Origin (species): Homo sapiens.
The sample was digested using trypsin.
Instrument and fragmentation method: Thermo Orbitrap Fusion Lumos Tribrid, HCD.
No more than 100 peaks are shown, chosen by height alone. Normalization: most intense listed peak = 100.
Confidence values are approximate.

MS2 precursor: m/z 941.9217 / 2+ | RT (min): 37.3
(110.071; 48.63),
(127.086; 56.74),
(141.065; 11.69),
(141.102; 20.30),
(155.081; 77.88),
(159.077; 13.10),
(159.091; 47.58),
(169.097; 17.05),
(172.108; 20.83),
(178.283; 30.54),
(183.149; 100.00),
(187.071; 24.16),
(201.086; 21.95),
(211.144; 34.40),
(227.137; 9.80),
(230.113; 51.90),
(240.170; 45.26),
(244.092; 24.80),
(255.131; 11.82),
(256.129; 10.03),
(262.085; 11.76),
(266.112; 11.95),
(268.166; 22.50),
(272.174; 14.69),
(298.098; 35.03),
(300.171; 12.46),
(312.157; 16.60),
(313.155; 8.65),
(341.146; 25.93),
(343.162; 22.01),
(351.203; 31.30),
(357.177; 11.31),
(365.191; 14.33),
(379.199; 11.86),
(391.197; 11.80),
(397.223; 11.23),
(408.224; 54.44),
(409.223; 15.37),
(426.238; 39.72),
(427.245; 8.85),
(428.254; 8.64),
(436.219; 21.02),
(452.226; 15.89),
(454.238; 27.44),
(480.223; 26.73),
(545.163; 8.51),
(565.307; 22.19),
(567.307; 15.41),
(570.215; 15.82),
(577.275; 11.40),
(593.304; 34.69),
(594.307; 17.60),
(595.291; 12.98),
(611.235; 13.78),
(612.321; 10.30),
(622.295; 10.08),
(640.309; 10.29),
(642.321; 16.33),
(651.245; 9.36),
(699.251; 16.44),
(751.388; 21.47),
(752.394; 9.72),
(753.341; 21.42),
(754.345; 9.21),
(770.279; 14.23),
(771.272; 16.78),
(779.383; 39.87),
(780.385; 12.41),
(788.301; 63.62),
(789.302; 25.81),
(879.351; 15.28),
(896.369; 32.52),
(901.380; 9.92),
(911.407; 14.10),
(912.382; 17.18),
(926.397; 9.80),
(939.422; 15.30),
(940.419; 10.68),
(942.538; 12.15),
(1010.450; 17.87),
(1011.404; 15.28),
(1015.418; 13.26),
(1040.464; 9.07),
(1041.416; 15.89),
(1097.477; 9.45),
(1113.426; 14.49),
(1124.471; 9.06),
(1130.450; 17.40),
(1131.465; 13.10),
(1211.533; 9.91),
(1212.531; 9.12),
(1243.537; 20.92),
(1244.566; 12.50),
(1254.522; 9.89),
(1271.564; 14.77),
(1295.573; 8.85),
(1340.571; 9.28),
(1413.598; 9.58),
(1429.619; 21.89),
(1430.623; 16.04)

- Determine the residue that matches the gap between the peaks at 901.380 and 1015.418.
  Spacing 114.038 -> asparagine (N), residue mass 114.043.

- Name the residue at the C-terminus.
  Alanine [A].

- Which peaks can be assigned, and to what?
  651.245 is y6, 788.301 is y7, 901.380 is y8, 1015.418 is y9, 1130.450 is y10, 1243.537 is y11, 1429.619 is y12, 187.071 is b2, 244.092 is b3, 341.146 is b4, 640.309 is b6, 201.086 is y2-18, 770.279 is y7-18, 771.272 is y7-17, 1113.426 is y10-17, 436.219 is b5-18, 622.295 is b6-18, 159.077 is a2, 268.166 is internal GPI, 343.162 is internal LDN, 365.191 is internal NLH, 397.223 is internal PIW, 480.223 is internal DNLH, 110.071 is immonium H, 159.091 is immonium W, 789.302 is y7 13C, 1430.623 is y12 13C

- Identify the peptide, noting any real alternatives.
  * GEGPIWLDNLHC[Carbamidomethyl]TGNEA (99%)

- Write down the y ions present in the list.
  y6, y7, y8, y9, y10, y11 and y12.

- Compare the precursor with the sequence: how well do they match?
  Compared with the calculated m/z (941.9231), the error amounts to -1.4 ppm.

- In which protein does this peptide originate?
  Lysyl oxidase homolog 2 (LOXL2, Q9Y4K0), residues 117 to 133.